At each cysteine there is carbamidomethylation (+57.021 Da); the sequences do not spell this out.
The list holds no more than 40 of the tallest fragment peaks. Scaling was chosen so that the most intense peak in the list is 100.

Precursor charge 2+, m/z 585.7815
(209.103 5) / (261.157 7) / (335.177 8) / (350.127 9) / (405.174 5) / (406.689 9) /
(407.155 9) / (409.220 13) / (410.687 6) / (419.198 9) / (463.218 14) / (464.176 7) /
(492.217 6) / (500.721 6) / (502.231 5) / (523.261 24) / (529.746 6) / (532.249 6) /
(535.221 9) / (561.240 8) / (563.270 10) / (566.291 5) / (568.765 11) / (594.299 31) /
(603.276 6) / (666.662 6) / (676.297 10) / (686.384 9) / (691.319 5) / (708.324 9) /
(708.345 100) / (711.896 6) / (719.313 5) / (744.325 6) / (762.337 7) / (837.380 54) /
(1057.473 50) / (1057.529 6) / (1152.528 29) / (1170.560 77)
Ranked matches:
#1 LGYENANSFR 0.99
Mods: none
Molecular formula: C51H75N15O17
Calculated mass: 1169.5465 Da
Precursor error: +1.6 ppm
Cleavages seen: 7 of 9
Neutral mass: 1169.548 Da
Specificity: one end was not made by the enzyme
Order not shown by the fragments: S8-R10
Identified fragments:
(209.103 5) (?) / (261.157 7) (?) / (335.177 8) (?) / (350.127 9) (?) / (405.174 5) (?) / (406.689 9) (?) /
(407.155 9) (YEN internal) / (409.220 13) (y3) / (410.687 6) (y7-NH3^2) / (419.198 9) (y7^2) / (463.218 14) (b4) / (464.176 7) (GYEN internal) /
(492.217 6) (y8-NH3^2) / (500.721 6) (y8^2) / (502.231 5) (?) / (523.261 24) (y4) / (529.746 6) (?) / (532.249 6) (?) /
(535.221 9) (?) / (561.240 8) (?) / (563.270 10) (?) / (566.291 5) (?) / (568.765 11) (?) / (594.299 31) (y5) /
(603.276 6) (?) / (666.662 6) (?) / (676.297 10) (?) / (686.384 9) (?) / (691.319 5) (y6-NH3) / (708.324 9) (?) /
(708.345 100) (y6) / (711.896 6) (?) / (719.313 5) (?) / (744.325 6) (b7-H2O) / (762.337 7) (b7) / (837.380 54) (y7) /
(1057.473 50) (y9) / (1057.529 6) (?) / (1152.528 29) (?) / (1170.560 77) (p)

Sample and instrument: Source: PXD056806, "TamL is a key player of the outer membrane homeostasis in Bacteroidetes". Taxonomy: Flavobacterium johnsoniae. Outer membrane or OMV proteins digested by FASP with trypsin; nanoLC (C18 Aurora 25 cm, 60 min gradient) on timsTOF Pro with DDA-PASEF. Experimental condition: medium: CYE medium. Proteins were cut into peptides with trypsin. MS/MS acquired on timsTOF Pro.